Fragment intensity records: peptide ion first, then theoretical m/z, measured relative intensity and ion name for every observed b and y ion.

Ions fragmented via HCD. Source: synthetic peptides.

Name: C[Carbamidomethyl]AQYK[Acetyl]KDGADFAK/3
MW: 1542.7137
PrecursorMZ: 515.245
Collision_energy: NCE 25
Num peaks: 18
147.113 18 y1
218.150 3 y2
232.075 31 b2
360.134 13 b3
365.218 15 y3
426.217 24 y8^2
468.716 15 b7^2
480.245 4 y4
511.269 32 y9^2
523.197 4 b4
590.259 14 b10^2
592.801 78 y10^2
608.304 17 y6
656.830 100 y11^2
692.349 42 y12^2
693.302 10 b5
723.331 29 y7
851.426 4 y8

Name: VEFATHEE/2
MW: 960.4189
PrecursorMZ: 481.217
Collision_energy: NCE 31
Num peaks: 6
229.118 81 b2
414.162 75 y3
515.210 46 y4
586.247 65 y5
733.315 100 y6
862.358 32 y7

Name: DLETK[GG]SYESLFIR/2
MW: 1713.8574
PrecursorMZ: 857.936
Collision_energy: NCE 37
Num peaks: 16
175.119 18 y1
229.118 25 b2
288.203 7 y2
358.161 10 b3
435.271 13 y3
459.209 4 b4
548.355 7 y4
628.835 3 y9^2
635.388 29 y5
679.359 2 y10^2
764.430 24 y6
927.493 39 y7
1014.525 100 y8
1256.663 22 y9
1357.711 17 y10
1486.754 5 y11

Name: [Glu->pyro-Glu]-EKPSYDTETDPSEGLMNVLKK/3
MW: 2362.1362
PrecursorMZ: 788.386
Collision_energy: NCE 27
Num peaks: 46
147.113 12 y1
169.097 7 b3^2
240.134 34 b2
275.208 9 y2
337.187 3 b3
366.725 2 y6^2
388.292 7 y3
402.182 1 b7^2
423.267 2 y7^2
424.219 5 b4
451.778 8 y8^2
487.360 3 y4
516.299 6 y9^2
517.227 1 b9^2
559.816 3 y10^2
574.741 1 b10^2
587.282 10 b5
601.403 9 y5
608.342 100 y11^2
623.267 3 b11^2
665.855 7 y12^2
702.309 10 b6
716.379 4 y13^2
732.444 19 y6
759.815 3 b14^2
780.901 3 y14^2
803.357 6 b7
831.424 7 y15^2
845.528 7 y7
888.938 9 y16^2
902.549 33 y8
932.400 10 b8
970.469 4 y17^2
988.433 2 b18^2
1013.986 3 y18^2
1031.592 11 y9
1033.447 4 b9
1062.512 21 y19^2
1118.624 13 y10
1148.474 52 b10
1215.677 17 y11
1330.703 2 y12
1332.559 3 b12
1431.751 2 y13
1461.602 2 b13
1518.623 4 b14

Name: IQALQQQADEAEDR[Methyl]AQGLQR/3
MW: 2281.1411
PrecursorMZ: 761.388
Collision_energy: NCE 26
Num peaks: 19
242.150 34 b2
313.187 28 b3
421.751 2 y7^2
426.271 7 b4
479.265 1 y8^2
554.330 4 b5
579.305 2 y10^2
643.826 5 y11^2
682.388 3 b6
701.339 5 y12^2
736.858 15 y13^2
800.887 18 y14^2
810.447 1 b7
842.495 1 y7
864.917 31 y15^2
928.946 45 y16^2
985.488 32 y17^2
1021.006 100 y18^2
1085.036 3 y19^2

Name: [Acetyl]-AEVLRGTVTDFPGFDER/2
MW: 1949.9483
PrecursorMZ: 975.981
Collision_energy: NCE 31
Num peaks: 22
175.119 15 y1
243.098 5 b2
304.162 97 y2
342.166 11 b3
419.188 3 y3
455.250 3 b4
611.351 9 b5
623.278 3 y5
720.331 11 y6
854.936 15 y15^2
867.400 92 y7
969.536 2 b9
982.427 4 y8
1083.474 5 y9
1084.563 100 b10
1182.543 3 y10
1231.632 14 b11
1340.612 10 y12
1385.706 2 b13
1532.774 2 b14
1647.801 34 b15
1776.844 3 b16

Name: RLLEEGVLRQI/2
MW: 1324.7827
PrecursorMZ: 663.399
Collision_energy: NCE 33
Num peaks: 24
132.102 5 y1
260.160 11 y2
270.192 8 b2
321.184 2 b5^2
349.695 2 b6^2
383.277 7 b3
399.229 26 b7^2
416.262 7 y3
455.771 1 b8^2
512.319 31 b4
529.346 7 y4
533.822 100 b9^2
597.851 23 b10^2
628.414 3 y5
641.362 37 b5
685.436 46 y6
698.383 27 b6
797.452 61 b7
814.478 34 y7
910.536 35 b8
943.521 23 y8
1056.605 27 y9
1066.637 3 b9
1169.689 25 y10

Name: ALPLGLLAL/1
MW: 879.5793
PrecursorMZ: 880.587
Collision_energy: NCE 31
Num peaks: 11
132.102 2 y1
185.128 12 b2
203.139 3 y2
282.181 43 b3
316.223 3 y3
395.265 27 b4
452.287 64 b5
565.371 100 b6
678.455 20 b7
696.465 22 y7
749.492 10 b8

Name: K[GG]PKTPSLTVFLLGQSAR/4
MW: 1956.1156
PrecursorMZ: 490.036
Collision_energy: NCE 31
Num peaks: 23
175.119 9 y1
231.127 1 y4^2
246.156 4 y2
259.638 2 y5^2
316.180 4 y6^2
333.188 21 y3
433.758 3 b7^2
446.256 1 y8^2
461.247 16 y4
484.282 22 b8^2
518.268 100 y5
533.816 43 b9^2
569.341 2 b4
571.330 1 b15^3
607.351 35 b10^2
631.352 31 y6
663.893 13 b11^2
744.436 5 y7
745.422 1 y14^2
866.509 3 b7
967.557 5 b8
1066.625 7 b9
1213.694 3 b10

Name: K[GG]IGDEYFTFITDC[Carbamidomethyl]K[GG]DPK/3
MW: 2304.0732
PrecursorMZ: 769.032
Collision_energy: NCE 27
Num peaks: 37
147.113 6 y1
244.166 82 y2
356.229 12 b2
359.193 5 y3
410.695 2 b6^2
413.251 5 b3
484.230 4 b7^2
489.221 10 y7^2
528.278 3 b4
534.753 11 b8^2
545.763 8 y8^2
601.330 5 y4
608.288 5 b9^2
619.298 5 y9^2
657.320 9 b5
664.830 1 b10^2
669.822 4 y10^2
715.354 4 b11^2
743.356 2 y11^2
761.361 18 y5
820.384 30 b6
876.388 33 y6
889.409 1 y13^2
967.452 23 b7
975.433 9 y15^2
977.436 100 y7
1031.465 14 b15^2
1031.975 15 y16^2
1068.500 30 b8
1090.520 34 y8
1215.568 30 b9
1237.588 18 y9
1328.652 9 b10
1338.636 10 y10
1429.700 2 b11
1485.704 2 y11
1544.727 1 b12

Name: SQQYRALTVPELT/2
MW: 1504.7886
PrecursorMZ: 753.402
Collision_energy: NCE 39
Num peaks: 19
120.066 23 y1
216.098 38 b2
233.150 47 y2
344.156 26 b3
362.192 6 y3
367.683 6 b6^2
459.245 60 y4
474.749 6 b8^2
507.220 8 b4
558.313 2 y5
663.321 40 b5
734.358 21 b6
847.442 28 b7
948.490 100 b8
1047.558 85 b9
1144.611 2 b10
1162.647 4 y10
1273.654 45 b11
1290.705 4 y11

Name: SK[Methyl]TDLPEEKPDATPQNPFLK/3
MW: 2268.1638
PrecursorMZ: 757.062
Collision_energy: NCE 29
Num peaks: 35
147.113 17 y1
230.150 17 b2
260.197 18 y2
331.198 3 b3
422.240 9 y7^2
446.225 40 b4
504.318 28 y4
521.774 3 b9^2
559.309 79 b5
570.301 12 b10^2
614.322 77 y11^2
618.361 9 y5
627.814 36 b11^2
656.361 7 b6
663.333 11 b12^2
678.370 19 y12^2
713.857 42 b13^2
742.891 19 y13^2
746.420 3 y6
785.404 42 b7
826.412 23 b15^2
843.472 99 y7
855.938 36 y15^2
883.434 48 b16^2
912.481 25 y16^2
914.447 82 b8
944.520 25 y8
969.994 3 y17^2
1005.494 19 b18^2
1015.557 28 y9
1020.518 30 y18^2
1042.542 60 b9
1062.036 7 b19^2
1130.584 15 y10
1227.637 100 y11

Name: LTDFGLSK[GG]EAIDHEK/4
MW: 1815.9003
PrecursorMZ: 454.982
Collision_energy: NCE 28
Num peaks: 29
147.113 13 y1
207.111 4 y3^2
215.139 19 b2
264.624 1 y4^2
276.155 7 y2
321.166 4 y5^2
356.685 5 y6^2
390.863 8 y9^3
413.214 20 y3
428.558 3 y10^3
447.565 1 y11^3
477.234 2 b4
496.588 13 y12^3
528.241 33 y4
534.256 16 b5
534.930 4 y13^3
542.275 16 y8^2
568.613 11 y14^3
585.791 70 y9^2
641.325 18 y5
642.333 36 y10^2
647.340 5 b6
670.844 100 y11^2
712.362 22 y6
744.378 77 y12^2
801.892 16 y13^2
841.405 21 y7
1083.543 2 y8
1170.575 4 y9

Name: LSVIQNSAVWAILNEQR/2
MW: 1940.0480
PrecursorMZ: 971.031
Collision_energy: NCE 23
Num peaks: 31
175.119 9 y1
201.123 1 b2
300.192 14 b3
303.178 11 y2
413.276 19 b4
432.220 15 y3
541.334 14 b5
546.263 51 y4
655.377 9 b6
659.347 80 y5
742.409 9 b7
764.897 11 y13^2
772.431 41 y6
813.446 14 b8
821.439 19 y14^2
843.468 57 y7
870.973 5 y15^2
912.515 35 b9
914.489 2 y16^2
1029.548 100 y8
1098.594 15 b10
1128.616 36 y9
1169.631 16 b11
1199.653 21 y10
1282.715 15 b12
1286.685 18 y11
1395.799 7 b13
1400.728 23 y12
1509.842 2 b14
1528.787 15 y13
1638.885 2 b15